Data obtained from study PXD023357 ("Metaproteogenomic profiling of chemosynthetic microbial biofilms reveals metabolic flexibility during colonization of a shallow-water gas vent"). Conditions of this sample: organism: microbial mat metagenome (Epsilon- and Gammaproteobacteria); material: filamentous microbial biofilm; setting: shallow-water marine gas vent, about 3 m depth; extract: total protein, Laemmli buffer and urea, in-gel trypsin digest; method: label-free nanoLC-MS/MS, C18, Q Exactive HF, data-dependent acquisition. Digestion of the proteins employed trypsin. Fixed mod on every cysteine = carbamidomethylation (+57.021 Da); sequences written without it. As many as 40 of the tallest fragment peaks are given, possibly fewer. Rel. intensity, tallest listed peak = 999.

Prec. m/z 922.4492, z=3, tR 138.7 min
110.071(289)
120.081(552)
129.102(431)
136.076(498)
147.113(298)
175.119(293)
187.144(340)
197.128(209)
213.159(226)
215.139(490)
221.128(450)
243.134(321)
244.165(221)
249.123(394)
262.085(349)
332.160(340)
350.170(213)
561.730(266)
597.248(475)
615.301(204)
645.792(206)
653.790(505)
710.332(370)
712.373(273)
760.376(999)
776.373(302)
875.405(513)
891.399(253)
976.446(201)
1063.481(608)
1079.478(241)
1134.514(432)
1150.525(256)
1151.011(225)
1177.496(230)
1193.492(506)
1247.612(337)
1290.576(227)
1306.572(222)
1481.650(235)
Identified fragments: y1 +R = 175.119; y7 = 760.376; y8 +D = 875.405; y9 +T = 976.446; y10 +S = 1063.481; y11 +A = 1134.514; y12 +I = 1247.612; b2 +NM[Oxidation] = 262.085; b12 = 1193.492; b13 +I = 1306.572; y12-H2O++ = 615.301
Putative IDs:
1) NM[Oxidation]ITGAAQM[Oxidation]DGAILVIASTDGPMAQTR - 90%
Elemental formula: C113H193N33O41S3
Monoisotopic mass: 2764.3194 Da
Error: +2.3 ppm
Share of listed intensity explained: 33%
Observed mass: 2764.326 Da
Order taken from the database: N1-M2, I3-A12, L14-V15, G21-T26